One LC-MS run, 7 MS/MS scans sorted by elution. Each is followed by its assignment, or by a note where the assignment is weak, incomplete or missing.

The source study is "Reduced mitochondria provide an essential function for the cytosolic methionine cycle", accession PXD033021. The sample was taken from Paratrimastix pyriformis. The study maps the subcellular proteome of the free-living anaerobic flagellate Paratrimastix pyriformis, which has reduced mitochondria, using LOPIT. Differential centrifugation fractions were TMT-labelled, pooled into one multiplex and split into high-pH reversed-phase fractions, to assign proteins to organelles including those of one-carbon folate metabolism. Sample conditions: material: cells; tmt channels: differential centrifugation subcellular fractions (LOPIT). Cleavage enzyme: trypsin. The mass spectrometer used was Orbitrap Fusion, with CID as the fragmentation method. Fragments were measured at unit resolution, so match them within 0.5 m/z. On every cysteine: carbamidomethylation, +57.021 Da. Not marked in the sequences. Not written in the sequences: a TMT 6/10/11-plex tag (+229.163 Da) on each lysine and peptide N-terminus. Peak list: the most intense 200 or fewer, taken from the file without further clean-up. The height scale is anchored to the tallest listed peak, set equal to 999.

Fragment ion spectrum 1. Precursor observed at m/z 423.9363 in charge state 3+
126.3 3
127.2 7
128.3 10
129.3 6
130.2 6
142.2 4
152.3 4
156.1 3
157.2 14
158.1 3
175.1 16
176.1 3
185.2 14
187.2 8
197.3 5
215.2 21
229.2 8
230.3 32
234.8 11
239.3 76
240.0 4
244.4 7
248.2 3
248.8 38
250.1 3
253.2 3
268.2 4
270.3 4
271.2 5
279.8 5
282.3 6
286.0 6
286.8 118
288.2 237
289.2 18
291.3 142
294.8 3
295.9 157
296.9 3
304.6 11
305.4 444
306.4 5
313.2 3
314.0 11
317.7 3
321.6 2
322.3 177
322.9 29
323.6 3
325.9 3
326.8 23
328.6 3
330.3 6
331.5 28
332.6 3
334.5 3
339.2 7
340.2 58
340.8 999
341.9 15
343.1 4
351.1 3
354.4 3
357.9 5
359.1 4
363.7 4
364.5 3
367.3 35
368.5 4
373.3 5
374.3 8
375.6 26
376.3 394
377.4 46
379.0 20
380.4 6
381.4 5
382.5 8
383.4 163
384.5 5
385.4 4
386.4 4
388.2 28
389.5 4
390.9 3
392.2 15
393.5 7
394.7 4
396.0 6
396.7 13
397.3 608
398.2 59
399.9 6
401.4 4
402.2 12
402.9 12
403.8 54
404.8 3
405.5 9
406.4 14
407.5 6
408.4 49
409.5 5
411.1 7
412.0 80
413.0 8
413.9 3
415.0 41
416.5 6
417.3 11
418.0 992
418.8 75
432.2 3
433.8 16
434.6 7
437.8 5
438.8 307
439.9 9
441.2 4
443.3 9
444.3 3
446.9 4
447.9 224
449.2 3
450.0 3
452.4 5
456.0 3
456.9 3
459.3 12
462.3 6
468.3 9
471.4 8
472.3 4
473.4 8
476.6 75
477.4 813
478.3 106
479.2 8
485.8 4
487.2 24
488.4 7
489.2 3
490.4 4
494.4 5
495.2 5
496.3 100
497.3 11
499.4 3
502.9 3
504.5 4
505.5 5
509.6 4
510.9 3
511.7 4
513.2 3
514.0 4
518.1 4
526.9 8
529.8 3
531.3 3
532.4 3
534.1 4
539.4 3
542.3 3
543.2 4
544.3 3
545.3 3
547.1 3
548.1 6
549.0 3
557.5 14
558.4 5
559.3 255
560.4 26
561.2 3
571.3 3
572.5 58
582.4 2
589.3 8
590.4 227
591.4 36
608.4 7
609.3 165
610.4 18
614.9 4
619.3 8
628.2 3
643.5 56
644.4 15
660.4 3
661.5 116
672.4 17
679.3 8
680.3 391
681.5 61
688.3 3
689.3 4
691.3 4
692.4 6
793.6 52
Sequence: HELALTK 0.99
Modifications: only the fixed ones
Elemental formula: C52[13C]8H102N12[15N]2O15
Error: +1.0 ppm
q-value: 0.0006
Peak assignments: y(2)(2+) = 239.3, b(2)(2+) = 248.8, y(3)(2+) = 295.9, b(3)(2+) = 305.4, y(4)-H2O(2+) = 322.3, b(4)(2+) = 340.8, b(1) = 367.3, y(1) = 376.3, y(1) iso1 = 377.4, b(5)(2+) = 397.3, precursor-H2O(3+) = 418.0, b(6)-H2O(2+) = 438.8, b(6)(2+) = 447.9, y(2) = 477.4, y(2) iso1 = 478.3, b(2) = 496.3, b(2) iso1 = 497.3, y(3) = 590.4, y(3) iso1 = 591.4, b(3) = 609.3, b(3) iso1 = 610.4, y(4)-H2O = 643.5, y(4)-H2O iso1 = 644.4, y(4) = 661.5, b(4) = 680.3, b(4) iso1 = 681.5, b(5) = 793.6

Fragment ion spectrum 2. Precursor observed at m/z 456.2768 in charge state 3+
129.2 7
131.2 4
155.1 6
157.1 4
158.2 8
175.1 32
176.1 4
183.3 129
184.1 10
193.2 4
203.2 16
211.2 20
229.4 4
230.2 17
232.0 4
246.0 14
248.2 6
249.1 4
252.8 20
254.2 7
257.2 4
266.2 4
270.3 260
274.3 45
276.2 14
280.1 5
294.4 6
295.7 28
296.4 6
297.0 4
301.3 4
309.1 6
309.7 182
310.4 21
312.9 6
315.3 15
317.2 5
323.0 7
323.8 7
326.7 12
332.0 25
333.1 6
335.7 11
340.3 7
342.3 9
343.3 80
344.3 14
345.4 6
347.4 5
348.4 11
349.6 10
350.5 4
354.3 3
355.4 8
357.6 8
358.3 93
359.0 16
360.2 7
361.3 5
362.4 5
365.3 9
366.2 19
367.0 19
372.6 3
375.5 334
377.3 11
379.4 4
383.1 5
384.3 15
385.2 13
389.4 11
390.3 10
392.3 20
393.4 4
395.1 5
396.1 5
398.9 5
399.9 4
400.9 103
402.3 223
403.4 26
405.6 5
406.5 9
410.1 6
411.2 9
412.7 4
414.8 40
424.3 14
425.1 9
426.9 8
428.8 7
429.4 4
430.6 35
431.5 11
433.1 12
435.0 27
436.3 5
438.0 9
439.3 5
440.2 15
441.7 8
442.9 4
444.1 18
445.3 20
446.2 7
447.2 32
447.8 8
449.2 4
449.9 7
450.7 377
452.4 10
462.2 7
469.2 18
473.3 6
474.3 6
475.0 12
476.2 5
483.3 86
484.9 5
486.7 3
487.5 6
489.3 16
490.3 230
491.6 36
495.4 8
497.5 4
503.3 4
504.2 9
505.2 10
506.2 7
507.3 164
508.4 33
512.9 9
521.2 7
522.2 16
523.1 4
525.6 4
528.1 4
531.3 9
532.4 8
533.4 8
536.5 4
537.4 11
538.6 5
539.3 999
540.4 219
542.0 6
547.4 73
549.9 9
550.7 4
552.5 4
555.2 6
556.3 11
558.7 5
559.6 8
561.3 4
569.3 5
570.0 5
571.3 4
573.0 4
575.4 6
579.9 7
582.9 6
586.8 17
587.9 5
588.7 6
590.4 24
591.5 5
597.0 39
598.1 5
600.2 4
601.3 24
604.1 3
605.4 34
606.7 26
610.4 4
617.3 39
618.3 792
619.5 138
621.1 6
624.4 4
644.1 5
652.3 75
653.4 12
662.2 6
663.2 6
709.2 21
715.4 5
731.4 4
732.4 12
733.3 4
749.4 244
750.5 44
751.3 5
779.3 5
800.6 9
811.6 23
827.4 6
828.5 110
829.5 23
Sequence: LFQMELK 0.50
Peak assignments: y(3)(2+) or b(3)(2+) = 309.7, b(1) = 343.3, y(1)-H2O = 358.3, y(4)(2+) or b(4)(2+) = 375.5, b(2) = 490.3, a(3) = 590.4, y(3) or b(3) = 618.3, y(4) or b(4) = 749.4

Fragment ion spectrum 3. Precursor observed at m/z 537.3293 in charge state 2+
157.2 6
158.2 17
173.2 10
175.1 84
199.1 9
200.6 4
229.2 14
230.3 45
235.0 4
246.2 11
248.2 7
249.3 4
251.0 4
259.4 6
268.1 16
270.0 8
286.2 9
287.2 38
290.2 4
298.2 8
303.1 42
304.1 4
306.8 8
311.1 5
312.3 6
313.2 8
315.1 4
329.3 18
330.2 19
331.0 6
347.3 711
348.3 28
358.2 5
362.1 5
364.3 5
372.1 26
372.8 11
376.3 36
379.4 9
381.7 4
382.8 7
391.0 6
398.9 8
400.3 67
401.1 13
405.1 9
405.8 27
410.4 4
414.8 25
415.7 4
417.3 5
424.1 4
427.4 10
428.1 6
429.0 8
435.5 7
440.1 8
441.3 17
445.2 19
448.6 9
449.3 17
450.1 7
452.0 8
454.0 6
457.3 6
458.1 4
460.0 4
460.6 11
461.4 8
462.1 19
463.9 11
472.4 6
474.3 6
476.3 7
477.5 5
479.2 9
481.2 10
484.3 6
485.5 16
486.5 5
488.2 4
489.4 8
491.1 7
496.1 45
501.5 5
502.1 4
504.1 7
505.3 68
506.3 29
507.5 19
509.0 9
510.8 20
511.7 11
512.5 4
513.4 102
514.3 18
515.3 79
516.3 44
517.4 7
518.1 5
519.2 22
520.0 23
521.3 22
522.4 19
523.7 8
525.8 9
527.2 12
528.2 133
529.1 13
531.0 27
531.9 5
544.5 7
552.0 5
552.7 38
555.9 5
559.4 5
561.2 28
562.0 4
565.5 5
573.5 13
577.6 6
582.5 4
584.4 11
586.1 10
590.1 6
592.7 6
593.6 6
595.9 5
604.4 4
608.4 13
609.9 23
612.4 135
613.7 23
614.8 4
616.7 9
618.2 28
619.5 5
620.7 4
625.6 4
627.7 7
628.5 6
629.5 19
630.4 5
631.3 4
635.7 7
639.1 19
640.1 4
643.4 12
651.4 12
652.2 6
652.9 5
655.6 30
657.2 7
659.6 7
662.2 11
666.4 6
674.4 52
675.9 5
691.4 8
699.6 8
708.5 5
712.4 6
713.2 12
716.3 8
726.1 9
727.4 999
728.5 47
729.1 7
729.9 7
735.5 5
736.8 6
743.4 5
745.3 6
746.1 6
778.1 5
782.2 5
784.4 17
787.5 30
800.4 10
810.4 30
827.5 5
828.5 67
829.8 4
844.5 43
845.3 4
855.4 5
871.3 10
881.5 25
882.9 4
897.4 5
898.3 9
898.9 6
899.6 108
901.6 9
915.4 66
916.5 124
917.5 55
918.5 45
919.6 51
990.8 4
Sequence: GLLVDTAR 0.99
Modifications: only the fixed ones
Elemental formula: C44[13C]4H85N12[15N]O14
Error: -0.3 ppm
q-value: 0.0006
Peak assignments: y(1) = 175.1, b(1) = 287.2, y(3) = 347.3, b(2) = 400.3, b(3) = 513.4, b(3) iso1 = 514.3, precursor-H2O(2+) = 528.2, b(4) = 612.4, y(6) = 674.4, b(5) = 727.4, b(5) iso1 = 728.5, y(7) = 787.5, b(6) = 828.5, b(7)-H2O = 881.5, b(7) = 899.6

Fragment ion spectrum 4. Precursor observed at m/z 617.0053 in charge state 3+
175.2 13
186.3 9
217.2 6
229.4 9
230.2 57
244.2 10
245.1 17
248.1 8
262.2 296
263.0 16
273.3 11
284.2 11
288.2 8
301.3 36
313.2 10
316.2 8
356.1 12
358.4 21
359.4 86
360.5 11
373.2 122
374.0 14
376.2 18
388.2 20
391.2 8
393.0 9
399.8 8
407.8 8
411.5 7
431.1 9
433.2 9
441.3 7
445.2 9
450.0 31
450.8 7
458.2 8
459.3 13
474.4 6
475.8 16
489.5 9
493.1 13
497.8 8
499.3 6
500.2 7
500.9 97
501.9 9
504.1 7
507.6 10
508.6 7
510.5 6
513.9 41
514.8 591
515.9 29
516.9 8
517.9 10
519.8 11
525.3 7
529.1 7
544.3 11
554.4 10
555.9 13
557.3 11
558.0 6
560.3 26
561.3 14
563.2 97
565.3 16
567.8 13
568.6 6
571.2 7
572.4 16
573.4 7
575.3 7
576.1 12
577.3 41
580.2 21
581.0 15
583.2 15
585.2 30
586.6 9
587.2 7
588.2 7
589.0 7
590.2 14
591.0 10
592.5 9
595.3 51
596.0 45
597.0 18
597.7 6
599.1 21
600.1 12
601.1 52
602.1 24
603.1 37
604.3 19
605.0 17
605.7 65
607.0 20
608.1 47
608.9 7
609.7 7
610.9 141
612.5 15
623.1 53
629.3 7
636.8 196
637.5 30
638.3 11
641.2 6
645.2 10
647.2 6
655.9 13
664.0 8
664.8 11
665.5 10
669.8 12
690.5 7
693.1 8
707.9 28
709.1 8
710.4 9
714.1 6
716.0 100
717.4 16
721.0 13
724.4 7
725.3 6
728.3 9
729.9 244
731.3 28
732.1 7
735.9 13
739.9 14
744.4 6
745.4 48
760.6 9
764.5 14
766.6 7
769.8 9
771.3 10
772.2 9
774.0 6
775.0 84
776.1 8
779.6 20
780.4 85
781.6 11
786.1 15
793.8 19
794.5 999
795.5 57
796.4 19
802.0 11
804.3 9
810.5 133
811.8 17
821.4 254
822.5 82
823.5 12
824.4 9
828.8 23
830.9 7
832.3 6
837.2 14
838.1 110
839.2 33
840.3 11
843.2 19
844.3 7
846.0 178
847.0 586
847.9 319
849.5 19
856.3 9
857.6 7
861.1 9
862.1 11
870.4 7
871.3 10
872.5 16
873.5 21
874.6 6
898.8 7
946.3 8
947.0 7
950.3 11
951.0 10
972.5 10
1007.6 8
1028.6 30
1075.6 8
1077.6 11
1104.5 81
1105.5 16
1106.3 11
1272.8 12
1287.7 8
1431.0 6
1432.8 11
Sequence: ASKPGEPFWESR 0.99
Modifications: only the fixed ones
Elemental formula: C79[13C]8H131N19[15N]2O23
Error: +0.3 ppm
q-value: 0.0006
Peak assignments: y(2) = 262.2, b(1) = 301.3, y(3)-H2O or b(3)(2+) = 373.2, b(6)(2+) = 514.8, y(4)-NH3 = 560.3, b(7)(2+) = 563.2, y(4) = 577.3, b(8)(2+) = 636.8, b(9)(2+) = 729.9, y(10)(2+) = 731.3, b(3) = 745.4, y(11)(2+) = 775.0, b(10)(2+) = 794.5, y(6) = 821.4, y(6) iso1 = 822.5, b(11)(2+) = 838.1, b(6) = 1028.6, y(9) = 1104.5, y(9) iso1 = 1105.5

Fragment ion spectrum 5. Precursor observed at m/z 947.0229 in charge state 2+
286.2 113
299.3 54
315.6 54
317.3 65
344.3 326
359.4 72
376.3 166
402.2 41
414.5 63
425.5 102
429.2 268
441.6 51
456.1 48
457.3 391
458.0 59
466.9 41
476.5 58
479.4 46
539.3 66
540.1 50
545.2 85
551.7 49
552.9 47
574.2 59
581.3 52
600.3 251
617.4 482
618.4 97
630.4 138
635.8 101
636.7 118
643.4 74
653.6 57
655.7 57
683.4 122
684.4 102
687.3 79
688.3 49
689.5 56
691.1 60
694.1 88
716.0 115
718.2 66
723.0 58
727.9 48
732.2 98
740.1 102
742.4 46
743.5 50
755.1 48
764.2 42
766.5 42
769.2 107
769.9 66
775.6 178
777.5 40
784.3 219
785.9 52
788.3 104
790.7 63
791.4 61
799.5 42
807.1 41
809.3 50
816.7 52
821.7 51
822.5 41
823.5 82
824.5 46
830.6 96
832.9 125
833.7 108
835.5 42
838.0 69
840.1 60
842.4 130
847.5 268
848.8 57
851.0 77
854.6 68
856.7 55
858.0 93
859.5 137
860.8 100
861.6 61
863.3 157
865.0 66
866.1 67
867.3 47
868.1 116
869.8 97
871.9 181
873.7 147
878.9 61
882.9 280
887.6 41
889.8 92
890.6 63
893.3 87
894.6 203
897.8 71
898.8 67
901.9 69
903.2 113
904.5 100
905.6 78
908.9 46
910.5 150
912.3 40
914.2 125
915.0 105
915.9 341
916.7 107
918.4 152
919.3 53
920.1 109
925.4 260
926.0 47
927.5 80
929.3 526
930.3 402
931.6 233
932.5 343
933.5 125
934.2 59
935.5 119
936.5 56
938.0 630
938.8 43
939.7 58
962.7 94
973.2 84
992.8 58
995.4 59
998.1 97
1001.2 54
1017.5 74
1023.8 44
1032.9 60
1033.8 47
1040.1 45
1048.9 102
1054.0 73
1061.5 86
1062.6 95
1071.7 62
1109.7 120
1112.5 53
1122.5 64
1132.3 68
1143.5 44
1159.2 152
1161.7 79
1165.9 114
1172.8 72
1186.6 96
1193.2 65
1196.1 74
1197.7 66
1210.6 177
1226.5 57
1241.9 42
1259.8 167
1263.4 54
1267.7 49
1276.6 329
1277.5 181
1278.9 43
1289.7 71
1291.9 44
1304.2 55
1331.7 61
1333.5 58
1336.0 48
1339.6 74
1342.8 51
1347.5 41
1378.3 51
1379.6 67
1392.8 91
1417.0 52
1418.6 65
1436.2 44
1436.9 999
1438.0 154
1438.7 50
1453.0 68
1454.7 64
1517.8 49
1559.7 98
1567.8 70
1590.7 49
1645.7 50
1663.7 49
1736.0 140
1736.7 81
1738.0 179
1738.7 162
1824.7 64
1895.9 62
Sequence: NLPETFTEDQLK 0.99
Modifications: only the fixed ones
Elemental formula: C79[13C]8H139N17[15N]2O27
Error: +0.8 ppm
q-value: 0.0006
Peak assignments: b(1) = 344.3, y(1) = 376.3, a(2) = 429.2, b(2) = 457.3, y(3) = 617.4, y(3) iso1 = 618.4, b(4) = 683.4, y(11)(2+) = 775.6, b(5) = 784.3, b(6) = 931.6, precursor-H2O(2+) = 938.0, y(6) = 962.7, y(7) = 1109.7, b(8) = 1161.7, y(8) = 1210.6, b(9) = 1276.6, b(9) iso1 = 1277.5, y(9) = 1339.6, y(10) = 1436.9, y(10) iso1 = 1438.0, b(11) = 1517.8

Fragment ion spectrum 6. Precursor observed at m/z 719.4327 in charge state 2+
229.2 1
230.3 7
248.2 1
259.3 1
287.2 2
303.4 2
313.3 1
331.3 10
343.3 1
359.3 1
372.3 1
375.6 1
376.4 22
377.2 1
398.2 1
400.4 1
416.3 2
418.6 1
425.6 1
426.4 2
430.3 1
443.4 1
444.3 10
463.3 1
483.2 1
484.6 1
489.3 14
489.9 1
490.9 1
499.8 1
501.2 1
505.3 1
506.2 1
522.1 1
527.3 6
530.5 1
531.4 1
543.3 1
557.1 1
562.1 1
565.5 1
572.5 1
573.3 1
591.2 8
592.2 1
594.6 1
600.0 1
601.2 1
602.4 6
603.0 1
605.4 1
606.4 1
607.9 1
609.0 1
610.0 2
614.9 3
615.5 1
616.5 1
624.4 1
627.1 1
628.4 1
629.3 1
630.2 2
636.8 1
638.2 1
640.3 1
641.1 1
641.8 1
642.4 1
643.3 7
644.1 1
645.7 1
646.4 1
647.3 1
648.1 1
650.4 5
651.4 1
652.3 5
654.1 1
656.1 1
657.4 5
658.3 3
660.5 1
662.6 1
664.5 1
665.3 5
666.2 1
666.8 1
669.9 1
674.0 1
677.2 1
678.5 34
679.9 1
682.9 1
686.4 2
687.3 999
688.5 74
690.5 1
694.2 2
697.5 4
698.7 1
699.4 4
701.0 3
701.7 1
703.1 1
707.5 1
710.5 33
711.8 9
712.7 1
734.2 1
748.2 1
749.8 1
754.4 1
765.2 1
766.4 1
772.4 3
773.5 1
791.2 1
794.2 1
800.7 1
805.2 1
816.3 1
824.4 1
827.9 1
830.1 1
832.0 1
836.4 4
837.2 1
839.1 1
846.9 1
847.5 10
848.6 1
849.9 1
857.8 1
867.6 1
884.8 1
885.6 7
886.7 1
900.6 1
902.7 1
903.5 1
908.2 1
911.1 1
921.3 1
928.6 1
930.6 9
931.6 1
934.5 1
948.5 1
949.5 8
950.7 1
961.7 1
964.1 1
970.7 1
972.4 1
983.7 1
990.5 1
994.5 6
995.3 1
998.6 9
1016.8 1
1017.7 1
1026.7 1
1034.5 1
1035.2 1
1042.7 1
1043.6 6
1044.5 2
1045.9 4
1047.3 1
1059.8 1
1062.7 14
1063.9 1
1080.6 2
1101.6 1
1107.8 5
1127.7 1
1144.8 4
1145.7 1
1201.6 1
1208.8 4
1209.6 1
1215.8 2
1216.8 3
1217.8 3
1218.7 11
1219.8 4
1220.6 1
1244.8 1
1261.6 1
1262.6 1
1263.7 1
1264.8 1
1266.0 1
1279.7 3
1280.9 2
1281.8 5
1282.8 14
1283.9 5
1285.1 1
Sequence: TLM[Oxidation]MNLLK 0.80; alternatively TLMM[Oxidation]NLLK 0.05
The doubt is over which residue is modified.
Peak assignments under the best match: y(1) = 376.4, y(1) iso1 = 377.2, precursor-H2O(2+) = 710.5

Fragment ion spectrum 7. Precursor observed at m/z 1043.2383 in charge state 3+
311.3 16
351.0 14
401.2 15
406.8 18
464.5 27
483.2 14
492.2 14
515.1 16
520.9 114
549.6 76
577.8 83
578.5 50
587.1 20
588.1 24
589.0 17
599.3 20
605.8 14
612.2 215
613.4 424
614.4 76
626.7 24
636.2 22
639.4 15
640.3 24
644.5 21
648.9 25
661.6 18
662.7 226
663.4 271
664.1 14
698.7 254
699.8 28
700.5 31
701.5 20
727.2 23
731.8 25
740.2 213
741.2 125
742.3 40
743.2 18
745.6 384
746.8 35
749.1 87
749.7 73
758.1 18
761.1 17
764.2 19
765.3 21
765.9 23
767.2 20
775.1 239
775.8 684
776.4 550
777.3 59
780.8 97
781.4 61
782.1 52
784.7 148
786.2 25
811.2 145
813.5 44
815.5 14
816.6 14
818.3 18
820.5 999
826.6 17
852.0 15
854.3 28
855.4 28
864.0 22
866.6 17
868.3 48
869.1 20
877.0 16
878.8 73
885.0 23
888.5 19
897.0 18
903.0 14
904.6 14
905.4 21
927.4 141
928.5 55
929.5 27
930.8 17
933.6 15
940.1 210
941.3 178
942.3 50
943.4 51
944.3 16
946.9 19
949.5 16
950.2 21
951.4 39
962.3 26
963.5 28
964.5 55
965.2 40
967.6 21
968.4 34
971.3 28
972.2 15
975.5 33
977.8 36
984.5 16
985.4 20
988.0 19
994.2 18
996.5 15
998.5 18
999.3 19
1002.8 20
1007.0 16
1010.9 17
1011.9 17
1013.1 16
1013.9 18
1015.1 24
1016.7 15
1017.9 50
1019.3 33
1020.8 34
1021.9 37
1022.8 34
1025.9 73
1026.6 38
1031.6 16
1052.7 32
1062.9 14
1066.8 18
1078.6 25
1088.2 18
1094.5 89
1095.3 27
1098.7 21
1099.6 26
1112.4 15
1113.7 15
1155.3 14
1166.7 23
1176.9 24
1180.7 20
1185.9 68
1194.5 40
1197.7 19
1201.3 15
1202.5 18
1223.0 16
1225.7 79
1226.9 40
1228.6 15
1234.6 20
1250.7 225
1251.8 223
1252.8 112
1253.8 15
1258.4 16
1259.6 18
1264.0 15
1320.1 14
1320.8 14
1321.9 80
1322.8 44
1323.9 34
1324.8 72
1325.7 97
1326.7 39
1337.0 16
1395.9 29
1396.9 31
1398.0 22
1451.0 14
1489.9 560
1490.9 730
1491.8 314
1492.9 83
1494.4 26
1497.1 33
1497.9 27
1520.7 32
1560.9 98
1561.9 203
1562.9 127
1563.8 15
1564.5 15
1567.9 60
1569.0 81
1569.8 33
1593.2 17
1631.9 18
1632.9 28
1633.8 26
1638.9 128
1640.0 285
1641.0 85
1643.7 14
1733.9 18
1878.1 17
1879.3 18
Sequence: GAGGDLLNIGGAVATAAPAAPLVSLEPNPER 0.99
Modifications: only the fixed ones
Elemental formula: C134[13C]4H228N37[15N]O44
Error: +1.7 ppm
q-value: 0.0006
Peak assignments: y(9)(2+) or b(9)(2+) = 520.9, b(11)(2+) or y(10)(2+) = 577.8, y(5) = 612.2, b(12)(2+) = 613.4, b(6) = 700.5, b(15)-H2O(2+) = 740.2, y(14)(2+) = 745.6, b(15)(2+) = 749.1, b(16)-H2O(2+) = 775.8, y(15)(2+) = 780.8, b(16)(2+) = 784.7, b(17)-H2O(2+) = 811.2, b(7) = 813.5, y(7) = 854.3, b(8) = 927.4, b(8) iso1 = 928.5, b(23)(2+) = 1094.5, b(12) = 1225.7, b(12) iso1 = 1226.9, y(11) = 1250.7, y(11) iso1 = 1251.8, y(12) = 1321.9, y(12) iso1 = 1322.8, b(13) = 1324.8, b(14) = 1395.9, b(14) iso1 = 1396.9, y(14) = 1489.9, y(15) = 1560.9, b(16) = 1567.9, b(17) = 1638.9